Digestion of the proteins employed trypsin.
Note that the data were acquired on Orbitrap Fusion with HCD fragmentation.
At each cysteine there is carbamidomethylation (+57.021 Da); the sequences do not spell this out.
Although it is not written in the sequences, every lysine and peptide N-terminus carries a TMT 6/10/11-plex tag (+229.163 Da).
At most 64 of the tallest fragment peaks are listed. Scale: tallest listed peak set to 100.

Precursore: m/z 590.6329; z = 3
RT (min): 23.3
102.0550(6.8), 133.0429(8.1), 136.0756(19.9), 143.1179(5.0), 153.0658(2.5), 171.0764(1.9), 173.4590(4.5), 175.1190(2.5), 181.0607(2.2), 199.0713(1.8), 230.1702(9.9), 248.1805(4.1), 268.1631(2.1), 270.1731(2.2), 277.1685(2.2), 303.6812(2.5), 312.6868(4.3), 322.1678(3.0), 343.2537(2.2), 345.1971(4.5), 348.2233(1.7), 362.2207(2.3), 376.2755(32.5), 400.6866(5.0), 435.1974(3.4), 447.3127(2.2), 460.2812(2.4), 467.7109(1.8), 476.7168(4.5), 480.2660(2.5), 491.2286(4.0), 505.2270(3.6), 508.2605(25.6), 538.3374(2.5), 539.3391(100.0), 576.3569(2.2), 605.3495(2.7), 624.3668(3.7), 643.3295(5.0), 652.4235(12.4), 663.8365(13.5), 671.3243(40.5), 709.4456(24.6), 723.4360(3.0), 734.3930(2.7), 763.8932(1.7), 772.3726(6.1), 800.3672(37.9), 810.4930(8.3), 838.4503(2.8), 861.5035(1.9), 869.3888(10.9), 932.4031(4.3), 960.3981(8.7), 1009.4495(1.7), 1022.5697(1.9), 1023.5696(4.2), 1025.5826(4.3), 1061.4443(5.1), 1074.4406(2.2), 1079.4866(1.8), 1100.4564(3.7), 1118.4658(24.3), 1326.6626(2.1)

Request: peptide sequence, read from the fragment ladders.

The precursor at m/z 590.6329, charge 3+, has a neutral mass of 1768.877 Da.

From the C-terminus, the y series, with water plus one proton (19.018) as its origin:
y1 376.2755: +357.2577 = K(+229.16)
y2 539.3391: +163.0636 = Y
y3 652.4235: +113.0844 = L/I
y4 709.4456: +57.0221 = G
y5 810.4930: +101.0474 = T
Gap from the last y ion to MH+: 959.39 = residues left unassigned

b series read N-terminus first; origin at a proton (1.007):
b1 345.1971: +344.1898 = D with the terminal +229.16
b2 508.2605: +163.0634 = Y
b3 671.3243: +163.0638 = Y
b4 800.3672: +129.0429 = E
b5 960.3981: +160.0309 = C(+57.02)
b6 1061.4443: +101.0462 = T
b7 1118.4658: +57.0215 = G
Mass difference, last b ion to MH+ minus H2O: 633.41 = residues left unassigned

Spectrum assigned to DYYECTGIYK (calc. 1768.875 Da). The mass differences alone cannot distinguish L from I.

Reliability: very strong
Annotated peaks: 539.34 -> y2 | 671.32 -> b3 | 800.37 -> b4 | 376.28 -> y1 | 508.26 -> b2 | 709.45 -> y4 | 1118.47 -> b7 | 136.08 -> imm(Y) | 652.42 -> y3 | 230.17 -> cleaved tag | 960.40 -> b5 | 810.49 -> y5 | 133.04 -> imm(C(cam)) | 102.06 -> imm(E) | 772.37 -> a4 | 1061.44 -> b6 | 643.33 -> a3 | 345.20 -> b1 | 932.40 -> a5 | 1100.46 -> b7-18 | 480.27 -> a2 | 270.17 -> y2^2